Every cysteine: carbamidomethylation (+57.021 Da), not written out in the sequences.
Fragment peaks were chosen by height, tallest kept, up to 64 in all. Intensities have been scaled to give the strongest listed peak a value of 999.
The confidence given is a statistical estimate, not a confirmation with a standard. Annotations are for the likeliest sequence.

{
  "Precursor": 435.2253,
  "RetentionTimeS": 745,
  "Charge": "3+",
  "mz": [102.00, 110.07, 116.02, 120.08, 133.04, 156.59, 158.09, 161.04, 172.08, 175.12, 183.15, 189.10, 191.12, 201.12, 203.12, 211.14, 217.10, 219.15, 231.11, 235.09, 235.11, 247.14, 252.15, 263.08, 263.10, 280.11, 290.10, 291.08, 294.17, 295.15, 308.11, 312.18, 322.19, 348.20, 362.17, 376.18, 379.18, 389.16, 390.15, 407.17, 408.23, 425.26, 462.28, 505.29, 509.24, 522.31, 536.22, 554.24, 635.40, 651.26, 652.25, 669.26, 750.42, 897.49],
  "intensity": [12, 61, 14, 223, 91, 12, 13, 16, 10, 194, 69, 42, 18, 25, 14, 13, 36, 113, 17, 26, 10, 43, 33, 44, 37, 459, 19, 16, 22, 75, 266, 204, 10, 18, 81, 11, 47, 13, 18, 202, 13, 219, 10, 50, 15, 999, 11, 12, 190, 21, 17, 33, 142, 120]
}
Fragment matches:
522.31: y4
280.11: a2
308.11: b2
120.08: F immonium
425.26: y3
312.18: y2
407.17: b3
175.12: y1
635.40: y5
750.42: y6
897.49: y7
219.15: int(FV-CO)
133.04: a1
362.17: int(VFD)
295.15: y2-NH3
183.15: int(LP-CO)
110.07: H immonium
505.29: y4-NH3
379.18: a3
247.14: int(FV)
263.10: int(FD)
669.26: b5
294.17: y2-H2O
651.26: b5-H2O
290.10: b2-H2O
348.20: int(PIH)
509.24: int(FVFD)
211.14: int(LP)
158.09: y1-NH3
389.16: b3-H2O
408.23: y3-NH3
554.24: b4
156.59: y2++
Shortlist: {"CFVFDLPIHR": "almost certain, 99%"}
PTMs: only the fixed ones
Elemental formula: C61H90N16O14S
Monoisotopic mass: 1302.6543 Da
Backbone bonds with an ion: 8 of 9
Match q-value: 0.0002
Residues whose order the peaks leave open: C1-F2

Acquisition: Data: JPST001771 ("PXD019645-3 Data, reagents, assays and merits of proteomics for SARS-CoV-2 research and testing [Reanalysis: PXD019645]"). The digest was prepared with trypsin. Instrument = Orbitrap Fusion Lumos.